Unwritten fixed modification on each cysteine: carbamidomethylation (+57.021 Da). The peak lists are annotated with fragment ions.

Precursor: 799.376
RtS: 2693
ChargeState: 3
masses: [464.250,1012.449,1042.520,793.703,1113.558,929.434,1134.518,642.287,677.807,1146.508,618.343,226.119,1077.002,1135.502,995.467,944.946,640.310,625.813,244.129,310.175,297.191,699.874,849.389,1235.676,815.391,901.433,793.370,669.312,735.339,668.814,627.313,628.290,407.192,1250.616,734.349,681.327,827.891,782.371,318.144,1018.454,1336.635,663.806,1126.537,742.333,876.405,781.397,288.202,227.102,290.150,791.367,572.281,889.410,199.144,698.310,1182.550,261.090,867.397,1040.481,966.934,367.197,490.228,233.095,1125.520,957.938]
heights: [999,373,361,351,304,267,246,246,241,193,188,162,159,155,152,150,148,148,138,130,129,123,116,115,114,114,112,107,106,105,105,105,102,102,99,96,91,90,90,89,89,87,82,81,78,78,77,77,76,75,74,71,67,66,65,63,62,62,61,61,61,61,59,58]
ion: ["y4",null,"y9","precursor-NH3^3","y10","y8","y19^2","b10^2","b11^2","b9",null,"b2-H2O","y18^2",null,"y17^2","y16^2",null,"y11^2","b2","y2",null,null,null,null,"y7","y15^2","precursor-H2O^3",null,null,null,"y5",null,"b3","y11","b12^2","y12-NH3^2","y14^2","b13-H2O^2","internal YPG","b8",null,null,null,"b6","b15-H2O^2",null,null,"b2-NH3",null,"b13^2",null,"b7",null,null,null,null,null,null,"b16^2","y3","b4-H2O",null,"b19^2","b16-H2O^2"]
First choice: KDYTSFFEQHALNSTYPGYK (confidence 99%)
PTMs: none
Monoisotopic mass: 2395.1121 Da
Matched intensity: 69%
From protein: Zasp-like motif domain-containing protein (PSYICH_LOCUS12608, A0A9P0GDG0)
Protein positions: 595-614
Protein's organism: Psylliodes chrysocephalus

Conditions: Taxonomy: Psylliodes chrysocephalus. The sample: material: whole body, adult females (pool of 4). Proteins were cut into peptides with trypsin. Fragmentation was carried out by HCD, with Q Exactive as the instrument.